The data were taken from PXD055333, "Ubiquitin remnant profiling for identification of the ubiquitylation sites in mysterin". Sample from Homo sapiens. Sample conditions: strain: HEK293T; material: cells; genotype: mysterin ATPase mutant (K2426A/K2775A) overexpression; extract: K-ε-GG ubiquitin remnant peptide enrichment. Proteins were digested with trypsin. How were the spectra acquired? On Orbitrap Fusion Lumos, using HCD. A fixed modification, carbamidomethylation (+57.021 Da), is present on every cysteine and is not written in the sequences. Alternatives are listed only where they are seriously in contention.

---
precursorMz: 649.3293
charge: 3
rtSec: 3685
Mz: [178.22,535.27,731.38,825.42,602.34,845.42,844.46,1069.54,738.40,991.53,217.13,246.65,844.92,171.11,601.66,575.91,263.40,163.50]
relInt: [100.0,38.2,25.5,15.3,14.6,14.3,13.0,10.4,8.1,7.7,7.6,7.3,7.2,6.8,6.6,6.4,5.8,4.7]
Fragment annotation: 602.34 -> y4, 731.38 -> y5 +E, 844.46 -> y6 +L, 991.53 -> y7 +F, 844.92 -> y14++, 171.11 -> b2 +GL, 845.42 -> y14++ M+1
Likeliest peptide: GLSPAQADSQFLENAK(gg)R
Reliability: probable, 90%
Molecular formula: C82H132N26O29
Monoisotopic mass: 1944.9654 Da
Matched intensity: 30%
Cleavages seen: 6 of 16
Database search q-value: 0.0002
Protein: Band 4.1-like protein 2 (EPB41L2, O43491)